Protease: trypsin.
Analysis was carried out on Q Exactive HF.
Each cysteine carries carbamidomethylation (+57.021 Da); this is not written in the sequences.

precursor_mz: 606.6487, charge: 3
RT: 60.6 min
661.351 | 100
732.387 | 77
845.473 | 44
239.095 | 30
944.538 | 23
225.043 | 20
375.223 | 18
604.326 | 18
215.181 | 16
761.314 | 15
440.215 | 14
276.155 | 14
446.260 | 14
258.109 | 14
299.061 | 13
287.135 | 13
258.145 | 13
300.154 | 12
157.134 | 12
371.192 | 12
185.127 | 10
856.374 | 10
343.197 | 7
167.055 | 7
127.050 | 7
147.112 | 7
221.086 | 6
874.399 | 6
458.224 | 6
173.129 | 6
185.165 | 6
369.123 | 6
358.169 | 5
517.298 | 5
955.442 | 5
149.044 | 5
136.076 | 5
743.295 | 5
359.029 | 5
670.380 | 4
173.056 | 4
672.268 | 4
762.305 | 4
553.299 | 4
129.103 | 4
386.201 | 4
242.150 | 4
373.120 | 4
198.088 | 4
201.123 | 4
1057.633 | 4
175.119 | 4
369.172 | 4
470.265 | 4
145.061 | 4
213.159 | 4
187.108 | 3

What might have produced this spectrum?
#1 GDMSLADAIVLAGSAAVEK [0.99]

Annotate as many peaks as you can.
  147.112 y1
  276.155 y2
  375.223 y3
  446.260 y4
  517.298 y5
  604.326 y6
  661.351 y7
  732.387 y8
  845.473 y9
  944.538 y10
  1057.633 y11
  173.056 b2
  761.314 b8
  874.399 b9
  129.103 y1-H2O
  258.145 y2-H2O
  373.120 b4-H2O
  672.268 b7-H2O
  743.295 b8-H2O
  145.061 a2
  157.134 internal-LA-CO
  173.129 internal-SL-CO
  185.127 internal-LA
  185.165 internal-IV-CO
  201.123 internal-SL
  213.159 internal-IV
  242.150 internal-LAG
  258.109 internal-ADA
  287.135 internal-AGSA
  300.154 internal-LAD
  371.192 internal-LADA

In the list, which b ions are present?
b2, b8 and b9.